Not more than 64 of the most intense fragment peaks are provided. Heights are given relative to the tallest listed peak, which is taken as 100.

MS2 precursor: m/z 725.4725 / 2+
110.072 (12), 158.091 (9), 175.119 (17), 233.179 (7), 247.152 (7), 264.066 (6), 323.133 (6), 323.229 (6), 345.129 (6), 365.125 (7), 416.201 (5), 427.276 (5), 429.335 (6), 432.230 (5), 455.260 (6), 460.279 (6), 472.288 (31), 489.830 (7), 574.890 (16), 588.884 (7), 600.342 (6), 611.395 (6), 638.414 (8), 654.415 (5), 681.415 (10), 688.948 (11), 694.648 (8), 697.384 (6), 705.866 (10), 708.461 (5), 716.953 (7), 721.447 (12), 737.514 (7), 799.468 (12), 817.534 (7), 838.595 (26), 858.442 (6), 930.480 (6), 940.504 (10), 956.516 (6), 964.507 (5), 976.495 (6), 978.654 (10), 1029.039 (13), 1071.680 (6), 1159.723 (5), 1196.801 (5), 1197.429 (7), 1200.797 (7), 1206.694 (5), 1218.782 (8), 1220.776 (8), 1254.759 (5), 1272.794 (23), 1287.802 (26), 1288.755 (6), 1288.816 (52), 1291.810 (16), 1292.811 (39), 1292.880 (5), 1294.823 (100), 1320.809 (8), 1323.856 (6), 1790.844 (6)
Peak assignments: 175.12 y1 +R | 472.29 y4 +PTV | 600.34 y5 +Q | 737.51 b1 +(+304.21)-K(+304.21) | 978.65 b3 +LQ | 588.88 b5²⁺ +PT | 638.41 b6²⁺ +V | 158.09 y1-NH3 | 455.26 y4-NH3 | 1159.72 b5-NH3 | 716.95 p-NH3²⁺
Candidates:
1) (+304.21)-K(+304.21)LQPTVR: probable
Modified residues: a TMTpro tag on the N-terminus and a TMTpro tag on K1; Chemical formula: C53[13C]14H118N14[15N]4O16; Calculated monoisotopic mass: 1448.9324 Da; Error: -1.4 ppm; Bond coverage: 5 of 6; Measured neutral mass: 1448.930 Da; Residues whose order the peaks leave open: P4-T5

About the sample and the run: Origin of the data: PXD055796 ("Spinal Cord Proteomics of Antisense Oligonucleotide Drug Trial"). Origin (species): Homo sapiens. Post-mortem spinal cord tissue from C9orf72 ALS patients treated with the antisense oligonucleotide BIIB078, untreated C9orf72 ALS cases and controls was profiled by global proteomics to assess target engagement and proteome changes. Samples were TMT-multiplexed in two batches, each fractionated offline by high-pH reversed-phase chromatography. Recorded for this sample: run type: fraction series; material: spinal cord tissue; extract: high-pH reversed-phase peptide fraction; fraction: 25. Digestion of the proteins employed trypsin. Data were collected with HCD fragmentation on Orbitrap Astral.